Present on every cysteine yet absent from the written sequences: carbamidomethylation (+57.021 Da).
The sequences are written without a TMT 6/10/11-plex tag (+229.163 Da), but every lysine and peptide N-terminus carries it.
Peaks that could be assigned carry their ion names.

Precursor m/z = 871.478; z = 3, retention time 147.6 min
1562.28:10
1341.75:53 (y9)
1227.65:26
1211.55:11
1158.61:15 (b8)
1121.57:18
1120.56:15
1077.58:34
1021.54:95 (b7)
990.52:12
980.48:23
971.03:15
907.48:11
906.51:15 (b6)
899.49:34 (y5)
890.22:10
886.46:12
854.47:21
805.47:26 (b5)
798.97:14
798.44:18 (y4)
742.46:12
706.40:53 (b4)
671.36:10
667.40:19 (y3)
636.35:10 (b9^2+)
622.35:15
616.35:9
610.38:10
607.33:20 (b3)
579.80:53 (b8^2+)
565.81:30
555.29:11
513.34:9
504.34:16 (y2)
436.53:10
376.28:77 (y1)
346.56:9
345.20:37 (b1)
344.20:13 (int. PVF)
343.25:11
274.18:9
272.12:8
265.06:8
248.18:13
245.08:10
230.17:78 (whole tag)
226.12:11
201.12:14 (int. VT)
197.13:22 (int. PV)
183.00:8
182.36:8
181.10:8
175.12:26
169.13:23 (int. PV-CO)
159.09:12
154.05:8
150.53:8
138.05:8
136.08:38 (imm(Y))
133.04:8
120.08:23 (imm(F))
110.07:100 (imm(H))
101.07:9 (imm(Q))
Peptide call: DVYVVTDHIPVFVTMYQK 0.99
Mods: only the fixed ones | Chemical formula: C117[13C]8H192N24[15N]2O32S | Theoretical neutral mass: 2611.4126 Da | Protein: PKD domain-containing protein (GPNMB, A0ABI7XZD3) | Species: Felis catus

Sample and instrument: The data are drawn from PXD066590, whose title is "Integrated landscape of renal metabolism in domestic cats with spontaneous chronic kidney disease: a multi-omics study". Species sampled: Felis catus. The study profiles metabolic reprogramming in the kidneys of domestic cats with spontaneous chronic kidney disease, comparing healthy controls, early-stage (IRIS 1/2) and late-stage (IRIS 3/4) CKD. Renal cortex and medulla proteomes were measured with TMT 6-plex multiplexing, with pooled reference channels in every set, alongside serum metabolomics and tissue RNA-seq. Protein cleavage by trypsin. Source instrument: Orbitrap Fusion Lumos.